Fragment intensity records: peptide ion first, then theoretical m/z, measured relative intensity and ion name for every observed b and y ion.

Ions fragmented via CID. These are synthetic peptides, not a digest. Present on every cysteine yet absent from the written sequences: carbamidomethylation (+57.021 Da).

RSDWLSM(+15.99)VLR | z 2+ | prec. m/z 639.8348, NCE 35
359.167[1.00] <b3>
621.339[0.33] <y5>
920.502[0.83] <y7>
1104.551[0.17] <b9>

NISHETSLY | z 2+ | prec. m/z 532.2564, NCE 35
182.081[0.50] <y1>
228.134[0.07] <b2>
295.165[0.14] <y2>
341.661[0.01] <b6^2>
375.177[0.02] <y6^2>
382.197[0.05] <y3>
385.177[0.06] <b7^2>
418.693[0.09] <y7^2>
441.719[0.24] <b8^2>
452.225[0.04] <b4>
475.235[0.07] <y8^2>
483.245[0.07] <y4>
581.268[0.02] <b5>
682.315[0.11] <b6>
749.346[0.02] <y6>
769.348[0.19] <b7>
836.378[0.30] <y7>
882.432[1.00] <b8>
949.463[0.02] <y8>

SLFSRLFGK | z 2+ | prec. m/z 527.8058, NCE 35
201.123[0.18] <b2>
204.134[0.13] <y2>
310.698[0.01] <y5^2>
348.192[0.02] <b3>
351.203[0.14] <y3>
352.708[0.02] <b6^2>
354.214[0.02] <y6^2>
427.748[1.00] <y7^2>
435.224[0.01] <b4>
464.287[0.08] <y4>
484.290[0.13] <y8^2>
591.325[0.10] <b5>
620.388[0.07] <y5>
704.409[0.15] <b6>
707.420[0.39] <y6>
851.477[0.35] <b7>
854.488[0.82] <y7>
908.499[0.19] <b8>

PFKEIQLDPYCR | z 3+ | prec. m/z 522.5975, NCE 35
245.128[0.02] <b2>
298.136[0.31] <y4^2>
335.150[0.03] <y2>
355.650[0.05] <y5^2>
372.208[0.05] <b6^2>
373.223[0.05] <b3>
412.192[0.01] <y6^2>
428.750[0.11] <b7^2>
476.221[0.02] <y7^2>
486.263[0.85] <b8^2>
498.213[0.09] <y3>
502.266[0.03] <b4>
595.266[1.00] <y4>
597.285[0.03] <y9^2>
615.350[0.04] <b5>
616.322[0.01] <b10^2>
661.332[0.13] <y10^2>
710.293[0.24] <y5>
734.866[0.11] <y11^2>
743.409[0.06] <b6>
823.377[0.16] <y6>
856.493[0.04] <b7>
971.520[0.09] <b8>

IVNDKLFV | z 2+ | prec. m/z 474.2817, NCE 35
213.160[0.30] <b2>
253.670[0.02] <y4^2>
265.155[0.09] <y2>
327.203[0.04] <b3>
342.208[0.01] <b6^2>
368.205[0.01] <y6^2>
378.239[0.10] <y3>
415.742[0.10] <b7^2>
417.740[0.06] <y7^2>
442.230[0.05] <b4>
506.334[0.05] <y4>
570.325[0.04] <b5>
621.361[0.07] <y5>
683.409[0.11] <b6>
735.404[1.00] <y6>
830.477[0.27] <b7>
834.472[0.06] <y7>

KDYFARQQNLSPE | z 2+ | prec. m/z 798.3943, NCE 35
244.129[0.02] <b2>
245.113[0.20] <y2>
332.145[0.09] <y3>
407.193[0.02] <b3>
554.261[0.04] <b4>
559.272[0.03] <y5>
576.283[0.07] <b9^2>
595.302[0.02] <y10^2>
625.298[0.03] <b5>
632.825[0.30] <b10^2>
676.341[1.00] <b11^2>
687.331[0.01] <y6>
724.868[0.28] <b12^2>
734.347[0.04] <y12^2>
781.399[0.12] <b6>
815.389[0.02] <y7>
909.458[0.03] <b7>
971.490[0.07] <y8>
1037.516[0.09] <b8>
1042.528[0.06] <y9>
1151.559[0.05] <b9>
1189.596[0.04] <y10>
1264.643[0.23] <b10>
1351.675[0.40] <b11>
1352.659[0.31] <y11>
1467.686[0.06] <y12>

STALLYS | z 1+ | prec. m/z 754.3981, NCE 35
260.124[0.02] <b3>
269.113[0.01] <y2>
373.208[0.09] <b4>
382.197[0.02] <y3>
486.292[0.48] <b5>
495.281[0.02] <y4>
566.318[0.02] <y5>
649.356[1.00] <b6>

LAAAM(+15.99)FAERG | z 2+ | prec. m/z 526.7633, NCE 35
185.128[0.18] <b2>
232.140[0.09] <y2>
256.166[0.14] <b3>
290.148[0.04] <y5^2>
327.203[0.09] <b4>
361.183[0.15] <y3>
363.666[0.11] <y6^2>
399.184[0.11] <y7^2>
432.220[0.20] <y4>
434.703[0.44] <y8^2>
470.221[0.31] <y9^2>
474.238[0.21] <b5>
489.247[1.00] <b9^2>
579.289[0.26] <y5>
621.307[0.14] <b6>
692.344[0.09] <b7>
726.324[0.35] <y6>
797.361[0.23] <y7>
821.386[0.10] <b8>
868.398[0.49] <y8>
939.435[0.05] <y9>

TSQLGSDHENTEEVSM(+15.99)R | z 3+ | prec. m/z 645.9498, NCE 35
189.087[0.01] <b2>
317.146[0.06] <b3>
322.154[0.01] <y2>
409.186[0.13] <y3>
413.688[0.01] <b8^2>
430.230[0.12] <b4>
434.197[0.02] <y7^2>
487.251[0.01] <b5>
508.255[0.13] <y4>
535.231[0.02] <b10^2>
555.740[0.02] <y9^2>
574.283[0.01] <b6>
585.755[0.05] <b11^2>
624.270[0.07] <y10^2>
637.297[0.23] <y5>
681.783[0.04] <y11^2>
714.797[0.11] <b13^2>
725.299[0.11] <y12^2>
753.810[1.00] <y13^2>
764.332[0.07] <b14^2>
766.340[0.08] <y6>
807.848[0.02] <b15^2>
810.352[0.60] <y14^2>
867.388[0.04] <y7>
874.381[0.29] <y15^2>
917.897[0.04] <y16^2>
981.431[0.01] <y8>
1069.454[0.02] <b10>
1170.502[0.01] <b11>

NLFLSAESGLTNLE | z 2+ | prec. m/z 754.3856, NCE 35
228.134[0.05] <b2>
261.145[0.17] <y2>
375.203[0.67] <b3>
476.235[0.52] <y4>
488.287[0.39] <b4>
575.319[0.35] <b5>
589.319[0.14] <y5>
646.356[0.59] <b6>
733.373[1.00] <y7>
775.398[0.47] <b7>
862.430[0.74] <b8>
919.452[0.09] <b9>
933.452[0.49] <y9>
1020.484[0.85] <y10>
1032.536[0.89] <b10>
1133.584[0.65] <b11>
1247.627[0.28] <b12>
1280.637[0.05] <y12>
1360.711[0.27] <b13>
1393.721[0.01] <y13>

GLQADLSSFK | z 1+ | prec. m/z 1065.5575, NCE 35
370.208[0.06] <b4>
381.213[0.09] <y3>
468.245[0.66] <y4>
485.235[0.09] <b5>
581.329[1.00] <y5>
598.320[0.21] <b6>
685.352[0.17] <b7>
696.356[0.38] <y6>
767.393[0.44] <y7>
772.384[0.16] <b8>
895.452[0.15] <y8>
919.452[0.21] <b9>
1008.536[0.18] <y9>

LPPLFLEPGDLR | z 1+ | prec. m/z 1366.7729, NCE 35
557.304[0.44] <y5>
568.349[0.09] <b5>
681.433[0.09] <b6>
686.347[0.02] <y6>
799.431[0.03] <y7>
810.476[0.40] <b7>
907.529[0.01] <b8>
946.499[0.06] <y8>
964.550[0.01] <b9>
1059.583[0.04] <y9>
1079.577[0.48] <b10>
1156.636[1.00] <y10>
1192.661[0.10] <b11>
1253.689[0.04] <y11>